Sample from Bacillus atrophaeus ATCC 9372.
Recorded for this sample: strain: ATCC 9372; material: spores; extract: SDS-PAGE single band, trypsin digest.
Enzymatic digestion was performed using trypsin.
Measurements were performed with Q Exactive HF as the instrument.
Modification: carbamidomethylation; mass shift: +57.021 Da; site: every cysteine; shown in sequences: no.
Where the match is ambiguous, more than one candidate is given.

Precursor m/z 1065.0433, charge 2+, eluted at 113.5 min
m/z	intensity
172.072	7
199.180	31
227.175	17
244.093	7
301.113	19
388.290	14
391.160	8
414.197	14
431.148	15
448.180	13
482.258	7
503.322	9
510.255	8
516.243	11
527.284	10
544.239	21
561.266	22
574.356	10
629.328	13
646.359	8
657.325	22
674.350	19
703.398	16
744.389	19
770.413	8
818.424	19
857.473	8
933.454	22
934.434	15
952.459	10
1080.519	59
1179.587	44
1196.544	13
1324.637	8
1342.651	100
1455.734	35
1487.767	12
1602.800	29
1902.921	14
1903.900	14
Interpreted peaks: GN internal (172.07) | a2 (199.18) | b2 (227.18) | NE internal (244.09) | GNE internal (301.11) | y3 (388.29) | NEF internal (391.16) | IGNE internal (414.20) | GNEF internal (448.18) | y4 (503.32) | b5-17 (510.26) | b5 (527.28) | y5 (574.36) | a6 (646.36) | b6-17 (657.33) | b6 (674.35) | y6 (703.40) | b7-17 (770.41) | y7 (818.42) | y8 (933.45) | y9 (1080.52) | y10 (1179.59) | y11-18 (1324.64) | y11 (1342.65) | y12 (1455.73) | y13 (1602.80) | y16 (1902.92)
Candidates: {"IIGNEFIYVFDDEADKLK": 0.99}
Mods: none | Theoretical neutral mass: 2128.0728 Da | Explained intensity: 76% | Protein's organism: Bacillus atrophaeus | Measured neutral mass: 2128.072 Da | Order not shown by the fragments: G3-E5, K16-K18